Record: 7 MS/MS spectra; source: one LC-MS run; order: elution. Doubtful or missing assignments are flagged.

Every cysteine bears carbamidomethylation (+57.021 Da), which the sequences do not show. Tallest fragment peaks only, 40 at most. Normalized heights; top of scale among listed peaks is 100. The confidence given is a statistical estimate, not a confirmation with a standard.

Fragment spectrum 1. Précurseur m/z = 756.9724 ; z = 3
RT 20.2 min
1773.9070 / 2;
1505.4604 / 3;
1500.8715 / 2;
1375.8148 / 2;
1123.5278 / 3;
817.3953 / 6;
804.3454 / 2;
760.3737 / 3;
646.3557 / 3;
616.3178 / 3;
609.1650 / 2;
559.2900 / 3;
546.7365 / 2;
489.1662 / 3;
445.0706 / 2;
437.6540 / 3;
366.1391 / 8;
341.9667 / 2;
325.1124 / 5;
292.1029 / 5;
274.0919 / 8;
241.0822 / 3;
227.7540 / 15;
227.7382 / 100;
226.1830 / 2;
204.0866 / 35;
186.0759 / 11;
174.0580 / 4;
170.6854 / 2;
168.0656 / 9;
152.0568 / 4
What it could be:
1. [+42.0106]-MEEGSSGGSGGSDSNAGGSGGAQQR: 90%
Calculated monoisotopic mass: 2267.8945 Da; Matched intensity: 8%
Fragment annotation: 174.0580 b1, 489.1662 b4, 559.2900 y5, 616.3178 y6, 760.3737 y8, 817.3953 y9

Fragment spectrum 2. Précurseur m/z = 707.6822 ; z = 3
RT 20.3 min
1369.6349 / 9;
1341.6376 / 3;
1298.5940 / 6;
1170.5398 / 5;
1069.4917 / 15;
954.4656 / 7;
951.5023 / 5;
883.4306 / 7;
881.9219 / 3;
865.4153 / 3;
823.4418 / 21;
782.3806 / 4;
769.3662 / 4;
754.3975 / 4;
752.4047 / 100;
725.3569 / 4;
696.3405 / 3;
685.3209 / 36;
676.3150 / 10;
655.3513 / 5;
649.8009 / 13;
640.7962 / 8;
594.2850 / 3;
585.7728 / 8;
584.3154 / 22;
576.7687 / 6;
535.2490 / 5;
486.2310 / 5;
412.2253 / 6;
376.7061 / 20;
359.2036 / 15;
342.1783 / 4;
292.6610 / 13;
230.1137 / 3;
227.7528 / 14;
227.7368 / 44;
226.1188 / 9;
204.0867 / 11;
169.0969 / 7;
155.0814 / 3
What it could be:
1. EAERPAAGTADTQAPAPQPSR: 99%
Calculated monoisotopic mass: 2120.0247 Da; Matched intensity: 83%
Fragment annotation: 169.0969 int(PA), 226.1188 int(PQ), 230.1137 int(TQ), 292.6610 y5(2+), 342.1783 y3-NH3, 359.2036 y3, 376.7061 y7(2+), 412.2253 y8(2+), 486.2310 b4, 535.2490 b11(2+), 576.7687 b12-H2O(2+), 584.3154 y5, 585.7728 b12(2+), 640.7962 b13-H2O(2+), 649.8009 b13(2+), 655.3513 y6, 676.3150 b14-H2O(2+), 685.3209 b14(2+), 725.3569 b7, 752.4047 y7, 769.3662 b16(2+), 782.3806 b8, 823.4418 y8, 865.4153 b9-H2O, 881.9219 b18(2+), 883.4306 b9, 951.5023 y9, 954.4656 b10, 1069.4917 b11, 1170.5398 b12, 1298.5940 b13, 1341.6376 a14, 1369.6349 b14

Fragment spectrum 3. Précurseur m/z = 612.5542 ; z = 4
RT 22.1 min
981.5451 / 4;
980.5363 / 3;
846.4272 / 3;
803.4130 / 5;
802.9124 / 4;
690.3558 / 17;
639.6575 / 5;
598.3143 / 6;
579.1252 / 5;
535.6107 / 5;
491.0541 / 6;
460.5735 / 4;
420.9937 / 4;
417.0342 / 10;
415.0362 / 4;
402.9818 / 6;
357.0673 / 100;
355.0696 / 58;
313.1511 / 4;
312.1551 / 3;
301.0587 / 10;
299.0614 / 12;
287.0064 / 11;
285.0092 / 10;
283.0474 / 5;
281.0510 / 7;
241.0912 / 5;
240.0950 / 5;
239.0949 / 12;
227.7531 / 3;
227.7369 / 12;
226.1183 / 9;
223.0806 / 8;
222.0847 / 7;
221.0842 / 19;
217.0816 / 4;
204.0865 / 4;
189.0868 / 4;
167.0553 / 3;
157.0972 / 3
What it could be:
1. DTLSNPQSPQPSPYNSPKPQHK: 90%
Calculated monoisotopic mass: 2446.1877 Da; Matched intensity: 15%
Fragment annotation: 189.0868 a2, 217.0816 b2, 312.1551 b3-H2O, 460.5735 y12(3+), 535.6107 y14(3+), 598.3143 y10(2+), 639.6575 y17(3+), 690.3558 y12(2+), 802.9124 y14(2+), 803.4130 y14(2+) iso1, 846.4272 y15(2+)

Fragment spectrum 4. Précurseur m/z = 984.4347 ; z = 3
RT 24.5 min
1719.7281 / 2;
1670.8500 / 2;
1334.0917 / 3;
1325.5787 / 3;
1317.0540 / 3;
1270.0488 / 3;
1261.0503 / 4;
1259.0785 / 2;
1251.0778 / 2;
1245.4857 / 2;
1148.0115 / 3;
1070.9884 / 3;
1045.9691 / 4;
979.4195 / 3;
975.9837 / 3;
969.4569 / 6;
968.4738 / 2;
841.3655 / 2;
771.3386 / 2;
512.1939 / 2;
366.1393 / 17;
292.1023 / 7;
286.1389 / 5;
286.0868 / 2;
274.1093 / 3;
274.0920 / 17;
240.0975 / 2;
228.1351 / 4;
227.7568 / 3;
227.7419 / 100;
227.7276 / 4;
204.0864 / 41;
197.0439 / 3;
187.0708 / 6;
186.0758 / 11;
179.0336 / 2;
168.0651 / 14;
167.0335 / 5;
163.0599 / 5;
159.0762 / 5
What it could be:
1. DAVQQDGFNSLNTAHTTENHGTGNHSAQ: 60%
Fragment annotation: 159.0762 a2, 187.0708 b2, 286.1389 b3, 771.3386 y8, 1045.9691 y20(2+), 1148.0115 y22(2+), 1261.0503 y24-NH3(2+)

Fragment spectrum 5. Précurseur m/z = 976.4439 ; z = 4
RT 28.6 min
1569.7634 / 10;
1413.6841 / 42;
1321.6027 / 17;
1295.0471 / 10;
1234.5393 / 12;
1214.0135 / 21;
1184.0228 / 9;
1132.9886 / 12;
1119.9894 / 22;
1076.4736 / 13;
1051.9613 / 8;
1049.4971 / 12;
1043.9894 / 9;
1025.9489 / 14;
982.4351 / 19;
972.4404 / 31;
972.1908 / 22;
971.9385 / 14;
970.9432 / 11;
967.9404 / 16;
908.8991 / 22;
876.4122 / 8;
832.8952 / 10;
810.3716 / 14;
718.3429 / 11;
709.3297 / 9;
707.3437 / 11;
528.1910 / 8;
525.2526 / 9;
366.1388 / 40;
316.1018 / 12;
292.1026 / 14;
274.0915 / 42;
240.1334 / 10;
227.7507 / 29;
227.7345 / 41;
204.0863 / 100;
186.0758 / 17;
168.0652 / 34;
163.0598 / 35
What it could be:
1. STHSGPAATPAAVSEATQSTSFPTCHPPQSGGSSSMATSK: 90%
Calculated monoisotopic mass: 3901.7483 Da; Matched intensity: 36%
Fragment annotation: 240.1334 int(PAA), 525.2526 b12(2+), 709.3297 b8, 718.3429 b16(2+), 810.3716 b9, 832.8952 b18(2+), 876.4122 b19(2+), 908.8991 y18(2+), 971.9385 prec-H2O(4+), 972.1908 prec-NH3(4+), 972.4404 prec-NH3(4+) iso1, 982.4351 y19(2+), 1025.9489 y20(2+), 1043.9894 b22(2+), 1049.4971 b12, 1076.4736 y21(2+), 1119.9894 y22(2+), 1184.0228 y23(2+), 1234.5393 y24(2+), 1321.6027 y14

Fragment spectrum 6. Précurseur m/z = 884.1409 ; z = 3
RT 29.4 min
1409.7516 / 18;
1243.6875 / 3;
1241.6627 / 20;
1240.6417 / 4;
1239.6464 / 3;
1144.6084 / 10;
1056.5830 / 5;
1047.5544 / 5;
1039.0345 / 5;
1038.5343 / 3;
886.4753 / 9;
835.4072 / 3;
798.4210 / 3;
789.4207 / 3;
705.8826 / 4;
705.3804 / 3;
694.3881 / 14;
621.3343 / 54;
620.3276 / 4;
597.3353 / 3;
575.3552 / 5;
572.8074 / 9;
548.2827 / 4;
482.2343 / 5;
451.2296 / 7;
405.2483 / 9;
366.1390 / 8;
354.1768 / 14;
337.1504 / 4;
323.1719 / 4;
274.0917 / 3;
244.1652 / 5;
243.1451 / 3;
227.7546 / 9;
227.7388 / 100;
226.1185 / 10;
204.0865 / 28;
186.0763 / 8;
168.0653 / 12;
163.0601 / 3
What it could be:
1. GLPPPLPQQQPQQPPPQQPPQQPK: 90%
Calculated monoisotopic mass: 2649.4027 Da; Matched intensity: 47%
Fragment annotation: 244.1652 y2, 323.1719 int(QPP), 354.1768 int(PQQ), 405.2483 int(LPPP), 451.2296 int(PQQP), 482.2343 int(PQQQ), 548.2827 int(PQQPP), 572.8074 y10(2+), 575.3552 b6, 597.3353 y5, 621.3343 y11(2+), 694.3881 y6, 1038.5343 y18(2+), 1039.0345 y18(2+) iso1, 1047.5544 y9, 1056.5830 b10, 1144.6084 y10, 1241.6627 y11, 1409.7516 b13

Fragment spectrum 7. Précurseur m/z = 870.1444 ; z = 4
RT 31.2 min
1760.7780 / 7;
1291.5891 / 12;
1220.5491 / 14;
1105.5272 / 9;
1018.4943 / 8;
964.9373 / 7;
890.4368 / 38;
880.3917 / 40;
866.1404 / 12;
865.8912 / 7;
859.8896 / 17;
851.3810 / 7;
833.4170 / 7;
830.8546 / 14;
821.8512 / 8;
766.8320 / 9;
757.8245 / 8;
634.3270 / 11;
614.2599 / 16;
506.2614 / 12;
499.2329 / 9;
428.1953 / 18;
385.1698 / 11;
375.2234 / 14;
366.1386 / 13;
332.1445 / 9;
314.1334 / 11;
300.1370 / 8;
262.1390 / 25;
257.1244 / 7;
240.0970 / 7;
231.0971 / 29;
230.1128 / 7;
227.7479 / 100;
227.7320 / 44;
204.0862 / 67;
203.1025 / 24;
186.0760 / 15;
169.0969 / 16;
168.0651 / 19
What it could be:
1. TETAPETHAYDSQTQVPAMQADSQGAQQMLDK: 90%
Calculated monoisotopic mass: 3476.5460 Da; Matched intensity: 62%
Fragment annotation: 169.0969 int(AP), 203.1025 a2, 230.1128 int(QT), 231.0971 b2, 257.1244 int(QQ), 262.1390 y2, 300.1370 int(PAM), 314.1334 b3-H2O, 332.1445 b3, 375.2234 y3, 385.1698 b4-H2O, 428.1953 int(PAMQ), 499.2329 int(PAMQA), 506.2614 y4, 614.2599 int(PAMQAD), 634.3270 y5, 757.8245 b14-H2O(2+), 766.8320 b14(2+), 821.8512 b15-H2O(2+), 830.8546 b15(2+), 833.4170 y7, 851.3810 y16-NH3(2+), 859.8896 y16(2+), 865.8912 prec-NH3(4+), 866.1404 prec-NH3(4+) iso1, 880.3917 b16(2+), 890.4368 y8, 964.9373 y18-NH3(2+), 1018.4943 y9, 1105.5272 y10, 1220.5491 y11, 1291.5891 y12

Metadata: Proteins were proteolysed with trypsin. Peptide fragmentation: HCD.